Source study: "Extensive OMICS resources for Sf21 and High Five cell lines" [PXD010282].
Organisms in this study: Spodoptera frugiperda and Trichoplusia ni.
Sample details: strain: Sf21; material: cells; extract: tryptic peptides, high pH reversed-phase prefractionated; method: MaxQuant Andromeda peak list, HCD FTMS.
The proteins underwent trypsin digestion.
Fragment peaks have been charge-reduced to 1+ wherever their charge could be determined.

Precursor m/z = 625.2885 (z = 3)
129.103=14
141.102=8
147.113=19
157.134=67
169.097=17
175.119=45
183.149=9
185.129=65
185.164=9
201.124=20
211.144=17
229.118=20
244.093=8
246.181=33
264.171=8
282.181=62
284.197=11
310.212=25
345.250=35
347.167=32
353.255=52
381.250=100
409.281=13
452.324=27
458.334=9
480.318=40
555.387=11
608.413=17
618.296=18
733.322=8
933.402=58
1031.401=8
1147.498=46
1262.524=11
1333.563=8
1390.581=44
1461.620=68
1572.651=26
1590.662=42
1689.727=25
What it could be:
1. ALVEAGADVDAEDRDGDR (confidence 0.99)
Formula: C74H120N24O33 | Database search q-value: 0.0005 | Order taken from the database: A1-L2, V9-D10, A11-E12, R14-D15, G16-D17
Fragment annotation: 157.13: a2, 175.12: y1, 185.13: b2, 201.12: internal-VE-CO, 229.12: internal-VE, 244.09: internal-GAD, 284.20: b3, 347.17: y3, 618.30: y5, 733.32: y6, 933.40: y8, 1031.40: y9-NH3, 1147.50: y10, 1262.52: y11, 1333.56: y12, 1390.58: y13, 1461.62: y14, 1572.65: y15-H2O, 1590.66: y15, 1689.73: y16